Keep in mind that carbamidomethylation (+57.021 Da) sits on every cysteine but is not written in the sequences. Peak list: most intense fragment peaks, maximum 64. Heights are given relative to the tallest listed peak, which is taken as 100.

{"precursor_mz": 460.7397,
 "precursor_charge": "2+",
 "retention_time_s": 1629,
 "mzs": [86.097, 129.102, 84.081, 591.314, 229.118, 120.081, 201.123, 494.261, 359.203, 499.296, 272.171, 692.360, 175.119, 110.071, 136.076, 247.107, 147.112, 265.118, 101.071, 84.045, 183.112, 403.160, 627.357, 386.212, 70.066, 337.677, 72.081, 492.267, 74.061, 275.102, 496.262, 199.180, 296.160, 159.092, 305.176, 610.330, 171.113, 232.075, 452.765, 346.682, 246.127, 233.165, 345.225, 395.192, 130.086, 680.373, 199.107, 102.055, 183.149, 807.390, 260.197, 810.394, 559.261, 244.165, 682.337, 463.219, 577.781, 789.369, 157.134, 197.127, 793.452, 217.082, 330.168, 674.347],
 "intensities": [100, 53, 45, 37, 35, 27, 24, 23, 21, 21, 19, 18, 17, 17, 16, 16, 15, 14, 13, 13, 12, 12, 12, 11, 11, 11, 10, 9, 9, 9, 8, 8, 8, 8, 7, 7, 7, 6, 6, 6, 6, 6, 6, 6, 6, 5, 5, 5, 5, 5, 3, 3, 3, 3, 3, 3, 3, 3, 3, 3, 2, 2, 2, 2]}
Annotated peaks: y1 +K = 147.112 | y4 +PSY = 494.261 | y5 +P = 591.314 | y5++ = 296.160 | y6 +T = 692.360 | y6++ = 346.682 | y7 +D = 807.390 | b2 +LD = 229.118 | b3 +T = 330.168 | y1-H2O = 129.102 | y1-NH3 = 130.086 | y6-H2O = 674.347 | y6-H2O++ = 337.677 | y7-H2O = 789.369 | y7-H2O++ = 395.192 | a2 = 201.123 | int. TP-CO = 171.113 | int. TP = 199.107 | int. DT = 217.082 | imm(P) = 70.066 | imm(T) = 74.061 | imm(K-NH3) = 84.081 | imm(L/I) = 86.097 | imm(Y) = 136.076
Top hit: LDTPPSYK, 0.99
Modified residues: none
Formula: C42H65N9O14
Explained intensity: 55%
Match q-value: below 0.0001
Protein: transketolase (100115215, A0A7M7G1J0)
Organism: Nasonia vitripennis
Measured neutral mass: 919.465 Da
Residues whose order the peaks leave open: P5-Y7
Probably co-isolated: KVACIGAWHPSR/3 at m/z 461.24, with y1 = 175.119 | y3 = 359.203 | y4 = 496.262 | y5 = 682.337 | y7 = 810.394

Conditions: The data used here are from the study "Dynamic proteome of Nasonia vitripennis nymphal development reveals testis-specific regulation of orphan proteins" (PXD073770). Sample from Nasonia vitripennis. Digestion of the proteins employed trypsin. Instrument | Q Exactive HF.